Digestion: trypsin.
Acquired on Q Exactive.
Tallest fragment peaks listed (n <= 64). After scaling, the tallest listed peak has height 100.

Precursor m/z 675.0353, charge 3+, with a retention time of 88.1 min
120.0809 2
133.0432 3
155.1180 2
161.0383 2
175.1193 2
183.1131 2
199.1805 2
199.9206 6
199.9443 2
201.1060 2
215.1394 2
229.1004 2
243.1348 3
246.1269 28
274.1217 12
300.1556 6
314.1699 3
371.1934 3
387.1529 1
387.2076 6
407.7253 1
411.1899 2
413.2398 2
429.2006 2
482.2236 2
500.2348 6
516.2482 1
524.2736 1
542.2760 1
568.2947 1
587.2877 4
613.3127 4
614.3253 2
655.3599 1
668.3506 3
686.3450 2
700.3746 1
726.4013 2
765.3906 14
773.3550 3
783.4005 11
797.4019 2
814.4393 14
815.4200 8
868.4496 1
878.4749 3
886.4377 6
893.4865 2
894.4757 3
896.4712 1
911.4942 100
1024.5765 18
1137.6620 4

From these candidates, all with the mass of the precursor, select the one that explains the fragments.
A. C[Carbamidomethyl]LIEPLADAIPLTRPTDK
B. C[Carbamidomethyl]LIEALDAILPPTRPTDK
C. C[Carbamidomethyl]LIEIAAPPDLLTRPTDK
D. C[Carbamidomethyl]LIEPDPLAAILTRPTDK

Candidate B. Count of matched b and y ions: 4 for A, 11 for B, 5 for C and 4 for D.

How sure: 99%
Labelled peaks: y8 (911.4942), a2 (246.1269), y9 (1024.5765), y7 (814.4393), b2 (274.1217), b8 (886.4377), y5-17^2+ (300.1556), b3 (387.2076), b5 (587.2877), y10 (1137.6620), int(IEA) (314.1699), a1 (133.0432), int(ALDA) (371.1934), y8-17 (894.4757), int(IE) (243.1348), y8-18 (893.4865), int(LDAI) (413.2398), int(EALD) (429.2006), int(IE-28) (215.1394), b6 (700.3746), b4 (516.2482), y7^2+ (407.7253)